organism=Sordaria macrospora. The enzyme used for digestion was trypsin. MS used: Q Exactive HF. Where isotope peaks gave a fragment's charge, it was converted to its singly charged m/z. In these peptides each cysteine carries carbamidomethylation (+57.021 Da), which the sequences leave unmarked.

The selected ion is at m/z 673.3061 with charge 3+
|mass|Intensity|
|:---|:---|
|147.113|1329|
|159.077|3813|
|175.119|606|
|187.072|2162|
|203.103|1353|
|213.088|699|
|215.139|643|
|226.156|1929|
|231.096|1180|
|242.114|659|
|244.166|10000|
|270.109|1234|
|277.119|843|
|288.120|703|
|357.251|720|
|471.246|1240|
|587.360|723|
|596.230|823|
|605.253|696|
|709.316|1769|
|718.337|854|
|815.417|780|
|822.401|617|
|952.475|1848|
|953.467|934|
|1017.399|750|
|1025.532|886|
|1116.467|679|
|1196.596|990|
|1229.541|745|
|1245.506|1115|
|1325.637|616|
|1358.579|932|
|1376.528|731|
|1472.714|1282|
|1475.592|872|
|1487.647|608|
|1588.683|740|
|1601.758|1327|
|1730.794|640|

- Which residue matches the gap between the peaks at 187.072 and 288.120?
  Gap: 101.048 | Match: threonine (T) | Residue mass: 101.048

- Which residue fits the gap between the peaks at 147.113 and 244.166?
  It works out to 97.053, which fits proline (P) (residue mass 97.053).

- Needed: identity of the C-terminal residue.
  That is lysine (K).

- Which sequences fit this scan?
  DATEEFEMLHDDEVIPK [99%]

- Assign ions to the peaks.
  - y1, 147.11
- y2, 244.17
- y3, 357.25
- y7, 815.42
- y8, 952.48
- y10, 1196.60
- y11, 1325.64
- y12, 1472.71
- y13, 1601.76
- y14, 1730.79
- b2, 187.07
- b3, 288.12
- y2-H2O, 226.16
- b3-H2O, 270.11
- a2, 159.08
- int TE-CO, 203.10
- int TE-H2O, 213.09
- int TE, 231.10
- int EF, 277.12